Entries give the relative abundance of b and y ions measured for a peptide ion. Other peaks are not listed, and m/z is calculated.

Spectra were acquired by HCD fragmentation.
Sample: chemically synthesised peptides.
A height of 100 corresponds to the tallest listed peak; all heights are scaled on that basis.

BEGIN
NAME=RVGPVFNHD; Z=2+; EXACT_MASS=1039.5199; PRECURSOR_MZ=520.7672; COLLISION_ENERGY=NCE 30
| m/z | rel. int. | Ion |
| --- | --- | --- |
| 256.177 | 3 | b2 |
| 271.104 | 51 | y2 |
| 313.198 | 3 | b3 |
| 385.147 | 12 | y3 |
| 393.182 | 2 | y7^2 |
| 454.248 | 39 | b8^2 |
| 509.319 | 23 | b5 |
| 532.215 | 8 | y4 |
| 656.388 | 27 | b6 |
| 728.336 | 2 | y6 |
| 770.431 | 100 | b7 |
| 785.358 | 2 | y7 |
| 884.426 | 3 | y8 |
END

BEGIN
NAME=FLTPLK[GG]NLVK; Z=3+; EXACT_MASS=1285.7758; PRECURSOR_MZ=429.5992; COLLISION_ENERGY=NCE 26
| m/z | rel. int. | Ion |
| --- | --- | --- |
| 147.113 | 26 | y1 |
| 246.181 | 15 | y2 |
| 261.160 | 42 | b2 |
| 358.227 | 3 | y5^2 |
| 359.265 | 6 | y3 |
| 362.207 | 16 | b3 |
| 414.769 | 5 | y6^2 |
| 459.260 | 2 | b4 |
| 463.295 | 97 | y7^2 |
| 473.308 | 22 | y4 |
| 513.819 | 100 | y8^2 |
| 570.361 | 3 | y9^2 |
| 572.344 | 2 | b5 |
| 715.446 | 17 | y5 |
| 828.530 | 10 | y6 |
| 925.583 | 11 | y7 |
| 928.525 | 1 | b7 |
| 1041.609 | 1 | b8 |
END

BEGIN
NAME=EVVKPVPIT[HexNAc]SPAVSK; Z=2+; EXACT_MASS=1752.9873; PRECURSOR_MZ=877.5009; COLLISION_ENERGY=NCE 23
| m/z | rel. int. | Ion |
| --- | --- | --- |
| 147.113 | 1 | y1 |
| 229.118 | 17 | b2 |
| 234.145 | 15 | y2 |
| 328.187 | 33 | b3 |
| 333.213 | 5 | y3 |
| 456.282 | 22 | b4 |
| 501.303 | 8 | y5 |
| 553.334 | 2 | b5 |
| 588.335 | 4 | y6 |
| 652.403 | 29 | b6 |
| 713.911 | 38 | y12^2 |
| 763.445 | 22 | y13^2 |
| 812.980 | 9 | y14^2 |
| 862.540 | 2 | b8 |
| 892.462 | 4 | y7 |
| 1102.599 | 40 | y9 |
| 1201.667 | 2 | y10 |
| 1298.720 | 100 | y11 |
| 1421.789 | 2 | b12 |
| 1426.815 | 2 | y12 |
| 1520.857 | 5 | b13 |
| 1607.889 | 1 | b14 |
END

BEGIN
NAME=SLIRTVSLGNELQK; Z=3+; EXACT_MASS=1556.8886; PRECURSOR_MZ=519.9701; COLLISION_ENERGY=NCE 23
| m/z | rel. int. | Ion |
| --- | --- | --- |
| 147.113 | 5 | y1 |
| 201.123 | 20 | b2 |
| 275.171 | 3 | y2 |
| 286.182 | 2 | b5^2 |
| 335.716 | 7 | b6^2 |
| 344.685 | 4 | y6^2 |
| 379.232 | 8 | b7^2 |
| 388.255 | 4 | y3 |
| 401.227 | 11 | y7^2 |
| 435.774 | 4 | b8^2 |
| 444.743 | 8 | y8^2 |
| 464.285 | 3 | b9^2 |
| 470.309 | 3 | b4 |
| 517.298 | 4 | y4 |
| 571.356 | 5 | b5 |
| 585.828 | 5 | b11^2 |
| 622.852 | 9 | y11^2 |
| 631.341 | 11 | y5 |
| 670.425 | 19 | b6 |
| 679.394 | 100 | y12^2 |
| 688.362 | 60 | y6 |
| 706.399 | 2 | b13^2 |
| 735.936 | 3 | y13^2 |
| 757.457 | 26 | b7 |
| 801.446 | 10 | y7 |
| 870.541 | 5 | b8 |
| 888.479 | 19 | y8 |
| 927.562 | 2 | b9 |
END

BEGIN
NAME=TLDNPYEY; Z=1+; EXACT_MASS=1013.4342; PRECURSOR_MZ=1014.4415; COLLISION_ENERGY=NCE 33
| m/z | rel. int. | Ion |
| --- | --- | --- |
| 182.081 | 6 | y1 |
| 215.139 | 43 | b2 |
| 311.124 | 16 | y2 |
| 330.166 | 29 | b3 |
| 444.209 | 44 | b4 |
| 474.187 | 18 | y3 |
| 541.262 | 24 | b5 |
| 571.240 | 100 | y4 |
| 704.325 | 7 | b6 |
| 833.368 | 7 | b7 |
END

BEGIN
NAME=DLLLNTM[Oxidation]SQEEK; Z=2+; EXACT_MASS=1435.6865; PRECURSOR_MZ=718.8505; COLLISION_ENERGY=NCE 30
| m/z | rel. int. | Ion |
| --- | --- | --- |
| 147.113 | 4 | y1 |
| 229.118 | 100 | b2 |
| 276.155 | 6 | y2 |
| 342.202 | 72 | b3 |
| 405.198 | 6 | y3 |
| 455.286 | 7 | b4 |
| 491.711 | 2 | y8^2 |
| 533.257 | 4 | y4 |
| 548.253 | 7 | y9^2 |
| 604.795 | 6 | y10^2 |
| 620.289 | 16 | y5 |
| 670.377 | 2 | b6 |
| 767.324 | 14 | y6 |
| 868.372 | 29 | y7 |
| 982.415 | 79 | y8 |
| 1032.503 | 7 | b9 |
| 1095.499 | 54 | y9 |
| 1208.583 | 11 | y10 |
END